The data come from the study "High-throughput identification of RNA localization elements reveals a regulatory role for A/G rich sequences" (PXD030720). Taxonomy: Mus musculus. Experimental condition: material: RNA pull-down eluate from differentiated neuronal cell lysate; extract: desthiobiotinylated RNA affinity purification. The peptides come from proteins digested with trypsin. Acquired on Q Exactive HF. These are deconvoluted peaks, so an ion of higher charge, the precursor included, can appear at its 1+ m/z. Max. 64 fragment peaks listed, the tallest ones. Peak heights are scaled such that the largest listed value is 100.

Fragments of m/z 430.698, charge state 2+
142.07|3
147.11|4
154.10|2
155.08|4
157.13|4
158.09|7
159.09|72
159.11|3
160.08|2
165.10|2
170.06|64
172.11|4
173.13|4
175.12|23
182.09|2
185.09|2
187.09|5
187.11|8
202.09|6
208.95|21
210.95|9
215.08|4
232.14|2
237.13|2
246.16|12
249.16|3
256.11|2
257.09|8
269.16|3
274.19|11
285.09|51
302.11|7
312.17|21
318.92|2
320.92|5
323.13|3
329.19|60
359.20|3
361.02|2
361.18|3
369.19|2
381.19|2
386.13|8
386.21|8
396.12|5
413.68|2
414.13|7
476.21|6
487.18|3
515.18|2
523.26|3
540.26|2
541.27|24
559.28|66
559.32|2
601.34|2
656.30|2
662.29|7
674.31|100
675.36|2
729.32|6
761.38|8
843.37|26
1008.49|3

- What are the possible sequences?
  WDETPGR (0.99)

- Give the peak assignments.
  674.31 (y6), 159.09 (imm. W), 559.28 (y5), 329.19 (y3), 541.27 (y5-H2O), 175.12 (y1), 312.17 (y3-NH3), 302.11 (b2), 158.09 (y1-NH3), 155.08 (int PG), 232.14 (y2), 656.30 (y6-H2O)

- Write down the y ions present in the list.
  y1, y2, y3, y5 and y6.

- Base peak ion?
  For m/z 674.31, the assignment is y6: the last 6 residues (DETPGR), charge 1+.